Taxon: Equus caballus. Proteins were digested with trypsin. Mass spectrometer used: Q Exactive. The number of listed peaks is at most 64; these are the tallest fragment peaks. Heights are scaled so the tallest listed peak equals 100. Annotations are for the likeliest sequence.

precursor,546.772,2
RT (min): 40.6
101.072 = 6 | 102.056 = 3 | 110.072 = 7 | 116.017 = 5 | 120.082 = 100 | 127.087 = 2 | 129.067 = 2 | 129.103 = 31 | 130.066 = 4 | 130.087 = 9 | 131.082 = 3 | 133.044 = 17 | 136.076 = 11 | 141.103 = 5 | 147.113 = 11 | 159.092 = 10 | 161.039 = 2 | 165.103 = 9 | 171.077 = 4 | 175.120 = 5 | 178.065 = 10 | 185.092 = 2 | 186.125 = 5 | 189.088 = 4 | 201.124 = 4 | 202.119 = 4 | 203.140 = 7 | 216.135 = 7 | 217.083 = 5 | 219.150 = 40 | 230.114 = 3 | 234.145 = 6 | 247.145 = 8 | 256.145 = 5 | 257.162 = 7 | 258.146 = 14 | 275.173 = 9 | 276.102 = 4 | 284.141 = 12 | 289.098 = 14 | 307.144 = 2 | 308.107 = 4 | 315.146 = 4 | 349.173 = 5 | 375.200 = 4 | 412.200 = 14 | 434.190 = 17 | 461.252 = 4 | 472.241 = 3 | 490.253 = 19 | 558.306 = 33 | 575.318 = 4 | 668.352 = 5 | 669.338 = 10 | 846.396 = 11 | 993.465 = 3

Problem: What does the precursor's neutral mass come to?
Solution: 1091.529 Da, i.e. (m/z − 1.00728) × 2.

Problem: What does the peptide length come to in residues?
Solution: 8 residues long.

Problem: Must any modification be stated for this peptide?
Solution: Yes, the peptide is modified: carbamidomethylation on C3.

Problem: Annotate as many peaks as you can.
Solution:
ion	m/z
y1 +K	147.113
y2 +Q	275.173
y3 +W	461.252
y4 +P	558.306
y6 +C[Carbamidomethyl]Q	846.396
y7 +F	993.465
b2 +VF	247.145
y1-H2O	129.103
y1-NH3	130.087
y2-H2O	257.162
y2-NH3	258.146
y5-NH3	669.338
a2	219.150
PW-CO internal	256.145
PW internal	284.141
C[Carbamidomethyl]Q internal	289.098
FC[Carbamidomethyl] internal	308.107
WQ internal	315.146
QPW internal	412.200
immonium Q	101.072
immonium F	120.082
immonium C(cam)	133.044
immonium W	159.092

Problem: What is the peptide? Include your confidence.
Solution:
- VFC[Carbamidomethyl]QPWQK [0.99]